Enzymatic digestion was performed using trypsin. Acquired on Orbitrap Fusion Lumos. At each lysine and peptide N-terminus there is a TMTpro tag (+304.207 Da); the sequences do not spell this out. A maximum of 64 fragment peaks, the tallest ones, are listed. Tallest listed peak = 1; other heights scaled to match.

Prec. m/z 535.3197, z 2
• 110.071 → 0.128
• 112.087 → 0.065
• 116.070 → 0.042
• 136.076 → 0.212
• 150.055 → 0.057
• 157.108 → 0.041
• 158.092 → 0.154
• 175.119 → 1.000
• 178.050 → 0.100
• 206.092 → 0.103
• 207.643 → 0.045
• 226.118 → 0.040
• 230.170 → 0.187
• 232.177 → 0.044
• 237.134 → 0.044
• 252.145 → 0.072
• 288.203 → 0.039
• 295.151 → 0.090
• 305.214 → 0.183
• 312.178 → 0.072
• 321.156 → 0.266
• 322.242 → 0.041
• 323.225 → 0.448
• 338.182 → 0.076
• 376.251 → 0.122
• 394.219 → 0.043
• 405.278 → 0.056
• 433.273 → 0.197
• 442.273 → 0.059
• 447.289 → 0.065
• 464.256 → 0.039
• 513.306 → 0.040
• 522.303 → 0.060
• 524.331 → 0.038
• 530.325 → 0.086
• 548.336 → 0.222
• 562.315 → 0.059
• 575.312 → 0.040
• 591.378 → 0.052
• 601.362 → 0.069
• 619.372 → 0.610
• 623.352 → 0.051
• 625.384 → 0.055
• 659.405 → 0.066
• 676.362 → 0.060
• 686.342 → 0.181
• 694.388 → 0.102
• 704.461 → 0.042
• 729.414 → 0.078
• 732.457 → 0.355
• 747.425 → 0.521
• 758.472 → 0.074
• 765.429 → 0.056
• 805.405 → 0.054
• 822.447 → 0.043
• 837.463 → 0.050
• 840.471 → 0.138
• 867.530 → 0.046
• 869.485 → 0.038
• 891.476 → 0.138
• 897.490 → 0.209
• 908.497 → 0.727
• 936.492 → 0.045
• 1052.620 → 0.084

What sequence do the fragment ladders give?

With m/z 535.3197 and charge 2+, the precursor has a neutral mass of 1068.625 Da.

y ladder, read from the C-terminal end, beginning with water plus a proton (19.018):
y1 175.119: +156.101 = R
y2 338.182: +163.063 = Y
y4 522.303: +184.121 = a gap that may be A + L/I (this step gives no order)
y5 623.352: +101.049 = T
y6 694.388: +71.036 = A
MH+ - last y ion: 375.24 = A with the terminal +304.21

b series, reading in from the N-terminus, initial value a proton (1.007):
b1 376.251: +375.244 = A with the terminal +304.21
b2 447.289: +71.038 = A
b3 548.336: +101.047 = T
b4 619.372: +71.036 = A
b5 732.457: +113.085 = L/I
Difference between MH+ less water and the last b ion: 319.16 = a gap that may be R + Y (this step gives no order)

Peptide: AATAIYR | calculated mass: 1068.625 Da. The steps do not tell L from I, so the letters chosen there are not shown by the ladders.

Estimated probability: 0.99
Explained peaks: 175.119 -> y1+, 619.372 -> b4+, 732.457 -> b5+, 321.156 -> y2-NH3+, 548.336 -> b3+, 136.076 -> imm. Y, 305.214 -> intact tag, 158.092 -> y1-NH3+, 376.251 -> b1+, 694.388 -> y6+, 530.325 -> b3-H2O+, 338.182 -> y2+, 312.178 -> y5++, 601.362 -> b4-H2O+, 447.289 -> b2+, 112.087 -> imm. R-NH3, 522.303 -> y4+, 591.378 -> a4+, 623.352 -> y5+, 704.461 -> a5+, 157.108 -> y1-H2O+